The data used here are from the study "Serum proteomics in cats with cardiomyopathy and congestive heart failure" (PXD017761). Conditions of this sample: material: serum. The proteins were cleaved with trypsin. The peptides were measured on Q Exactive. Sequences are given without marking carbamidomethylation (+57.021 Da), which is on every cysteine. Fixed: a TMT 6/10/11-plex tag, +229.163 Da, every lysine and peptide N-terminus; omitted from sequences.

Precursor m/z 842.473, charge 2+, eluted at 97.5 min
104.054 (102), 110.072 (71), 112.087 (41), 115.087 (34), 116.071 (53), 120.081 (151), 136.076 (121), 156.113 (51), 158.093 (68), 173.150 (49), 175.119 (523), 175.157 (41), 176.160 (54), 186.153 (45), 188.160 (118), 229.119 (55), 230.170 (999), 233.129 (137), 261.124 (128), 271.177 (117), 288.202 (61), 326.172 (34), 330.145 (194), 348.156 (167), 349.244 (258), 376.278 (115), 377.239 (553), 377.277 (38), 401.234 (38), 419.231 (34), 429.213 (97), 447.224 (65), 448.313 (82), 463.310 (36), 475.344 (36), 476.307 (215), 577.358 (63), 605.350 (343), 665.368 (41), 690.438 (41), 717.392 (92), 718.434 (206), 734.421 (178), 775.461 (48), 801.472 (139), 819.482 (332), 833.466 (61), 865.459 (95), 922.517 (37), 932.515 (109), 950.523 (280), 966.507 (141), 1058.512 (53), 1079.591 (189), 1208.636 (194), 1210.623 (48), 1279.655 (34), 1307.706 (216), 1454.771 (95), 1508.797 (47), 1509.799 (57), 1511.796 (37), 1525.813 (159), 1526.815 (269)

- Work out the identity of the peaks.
  230.170 is whole tag, 377.239 is b1, 175.119 is y1, 605.350 is b3, 819.482 is b5, 950.523 is b6, 349.244 is a1, 1307.706 is y11, 476.307 is b2, 718.434 is b4, 1208.636 is y10, 330.145 is internal PYS-H2O, 1079.591 is y9, 734.421 is y6, 348.156 is internal PYS, 120.081 is F immonium, 966.507 is y8, 801.472 is b5-H2O, 233.129 is internal PY-CO, 261.124 is internal PY, 136.076 is Y immonium, 271.177 is y2-NH3, 932.515 is b6-H2O, 104.054 is M immonium, 865.459 is y7, 717.392 is y6-NH3, 448.313 is a2, 158.093 is y1-NH3, 447.224 is internal PYSV, 577.358 is a3, 833.466 is p-H2O^2+, 288.202 is y2, 229.119 is internal VE, 690.438 is a4, 112.087 is R-NH3 immonium, 1279.655 is b9-H2O

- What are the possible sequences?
  FVELTMPYSVIR (very high)

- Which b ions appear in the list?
  b1, b2, b3, b4, b5 and b6.

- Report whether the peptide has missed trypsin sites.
  Missed sites: 0.